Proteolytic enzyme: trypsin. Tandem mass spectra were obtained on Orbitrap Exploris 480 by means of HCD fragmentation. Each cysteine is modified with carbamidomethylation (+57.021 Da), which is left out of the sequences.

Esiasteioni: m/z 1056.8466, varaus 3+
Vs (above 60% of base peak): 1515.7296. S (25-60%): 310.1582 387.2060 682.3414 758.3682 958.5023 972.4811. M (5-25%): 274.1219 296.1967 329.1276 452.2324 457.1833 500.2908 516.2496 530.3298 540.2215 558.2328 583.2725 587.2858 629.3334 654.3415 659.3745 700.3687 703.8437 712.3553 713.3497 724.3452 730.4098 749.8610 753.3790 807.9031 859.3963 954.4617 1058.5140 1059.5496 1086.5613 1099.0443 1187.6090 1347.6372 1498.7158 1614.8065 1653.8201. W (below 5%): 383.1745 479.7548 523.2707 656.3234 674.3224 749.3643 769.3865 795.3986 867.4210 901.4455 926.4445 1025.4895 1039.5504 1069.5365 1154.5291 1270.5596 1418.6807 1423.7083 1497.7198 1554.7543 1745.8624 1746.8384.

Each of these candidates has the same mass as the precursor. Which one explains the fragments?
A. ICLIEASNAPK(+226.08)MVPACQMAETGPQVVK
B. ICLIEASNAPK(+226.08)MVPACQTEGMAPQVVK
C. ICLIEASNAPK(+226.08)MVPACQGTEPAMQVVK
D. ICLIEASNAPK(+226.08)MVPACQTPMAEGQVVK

Chosen: D (ICLIEASNAPK(+226.08)MVPACQTPMAEGQVVK). Ion matches (b and y): 23 for A, 25 for B, 23 for C and 27 for D.

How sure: probable
Peak assignments: 274.1219 -> b2+, 329.1276 -> PAC internal, 387.2060 -> b3+, 452.2324 -> PK(+226.08) internal, 457.1833 -> PACQ internal, 479.7548 -> y9++, 500.2908 -> b4+, 516.2496 -> CLIE internal, 523.2707 -> APK(+226.08) internal, 530.3298 -> y5+, 558.2328 -> PACQT internal, 583.2725 -> PK(+226.08)M internal, 629.3334 -> b5+, 659.3745 -> y6+, 674.3224 -> y12++, 682.3414 -> PK(+226.08)MV internal, 700.3687 -> b6+, 703.8437 -> b11-NH3++, 712.3553 -> b11++, 730.4098 -> y7+, 749.3643 -> y14-H2O++, 749.8610 -> y14-NH3++, 758.3682 -> y14++, 769.3865 -> b7-H2O+, 807.9031 -> y15++, 867.4210 -> b14-NH3++, 901.4455 -> b8+, 958.5023 -> y9+, 972.4811 -> b9+, 1059.5496 -> y10+, 1069.5365 -> b10+, 1099.0443 -> y18++, 1187.6090 -> y11+, 1347.6372 -> y12+, 1418.6807 -> y13+, 1423.7083 -> b11+, 1497.7198 -> y14-H2O+, 1498.7158 -> y14-NH3+, 1515.7296 -> y14+, 1554.7543 -> b12+, 1614.8065 -> y15+, 1653.8201 -> b13+